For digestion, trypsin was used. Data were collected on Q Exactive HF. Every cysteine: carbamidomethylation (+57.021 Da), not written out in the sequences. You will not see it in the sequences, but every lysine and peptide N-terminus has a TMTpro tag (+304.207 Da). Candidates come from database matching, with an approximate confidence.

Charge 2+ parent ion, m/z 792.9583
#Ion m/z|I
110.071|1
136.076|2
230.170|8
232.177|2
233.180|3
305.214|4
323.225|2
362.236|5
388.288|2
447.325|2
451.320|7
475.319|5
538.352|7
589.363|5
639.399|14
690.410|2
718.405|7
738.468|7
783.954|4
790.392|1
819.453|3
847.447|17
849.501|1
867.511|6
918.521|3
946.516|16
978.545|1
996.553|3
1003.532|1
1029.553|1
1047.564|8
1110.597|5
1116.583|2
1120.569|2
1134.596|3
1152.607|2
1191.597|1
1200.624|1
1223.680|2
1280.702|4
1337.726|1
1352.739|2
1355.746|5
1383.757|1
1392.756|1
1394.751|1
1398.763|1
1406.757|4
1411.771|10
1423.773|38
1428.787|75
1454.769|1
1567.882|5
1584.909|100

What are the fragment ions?
451.320 = y1+ +K | 538.352 = y2+ +S | 639.399 = y3+ +T | 738.468 = y4+ +V | 867.511 = y5+ +E | 996.553 = y6+ +E | 1110.597 = y7+ +N | 1223.680 = y8+ +L | 362.236 = b1+ +G | 475.319 = b2+ +L | 589.363 = b3+ +N | 718.405 = b4+ +E | 847.447 = b5+ +E | 946.516 = b6+ +V | 1047.564 = b7+ +T | 1134.596 = b8+ +S | 849.501 = y5-H2O+ | 978.545 = y6-H2O+ | 1029.553 = b7-H2O+ | 1116.583 = b8-H2O+ | 447.325 = a2+ | 690.410 = a4+ | 819.453 = a5+ | 918.521 = a6+ | 783.954 = prec-H2O++ | 1584.909 = prec+ | 305.214 = cleaved tag

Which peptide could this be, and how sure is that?
1. GLNEEVTSK (99%)